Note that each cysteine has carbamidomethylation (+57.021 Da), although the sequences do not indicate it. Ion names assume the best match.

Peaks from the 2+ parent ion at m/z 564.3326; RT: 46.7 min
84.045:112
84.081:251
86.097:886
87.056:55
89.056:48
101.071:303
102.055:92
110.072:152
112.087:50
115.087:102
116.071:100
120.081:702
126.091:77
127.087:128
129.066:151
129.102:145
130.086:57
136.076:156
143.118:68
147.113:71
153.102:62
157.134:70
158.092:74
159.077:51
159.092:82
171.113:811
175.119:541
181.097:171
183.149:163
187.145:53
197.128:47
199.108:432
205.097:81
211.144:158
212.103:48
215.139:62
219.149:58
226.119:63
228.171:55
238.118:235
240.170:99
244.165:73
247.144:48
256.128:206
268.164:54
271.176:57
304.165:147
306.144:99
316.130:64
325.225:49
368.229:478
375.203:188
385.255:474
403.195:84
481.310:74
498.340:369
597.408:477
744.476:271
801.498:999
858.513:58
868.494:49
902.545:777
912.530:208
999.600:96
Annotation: 175.12 [y1 +R] | 385.26 [y3 +PI] | 498.34 [y4 +L] | 597.41 [y5 +V] | 744.48 [y6 +F] | 801.50 [y7 +G] | 902.55 [y8 +T] | 999.60 [y9 +P] | 129.07 [b2 +GA] | 226.12 [b3 +P] | 158.09 [y1-NH3] | 271.18 [y2-NH3] | 368.23 [y3-NH3] | 481.31 [y4-NH3] | 101.07 [a2] | 159.08 [internal-TG] | 171.11 [internal-PT-CO] | 181.10 [internal-PT-H2O] | 183.15 [internal-LP-CO] | 199.11 [internal-PT] | 205.10 [internal-GF] | 211.14 [internal-LP] | 219.15 [internal-FV-CO] | 238.12 [internal-PTG-H2O] | 247.14 [internal-FV] | 256.13 [internal-PTG] | 304.17 [internal-GFV] | 306.14 [internal-TGF] | 403.20 [internal-PTGF] | 86.10 [Imm-L/I] | 112.09 [Imm-R-NH3] | 120.08 [Imm-F]
ID: GAPTGFVLPIR
Estimated probability: 99%
Modifications: none
Molecular formula: C53H86N14O13
Error: +0.7 ppm
Explained intensity: 77%
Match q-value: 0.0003
Precursor neutral mass: 1126.651 Da

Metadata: Proteins were proteolysed with trypsin. Tandem mass spectra were obtained by HCD.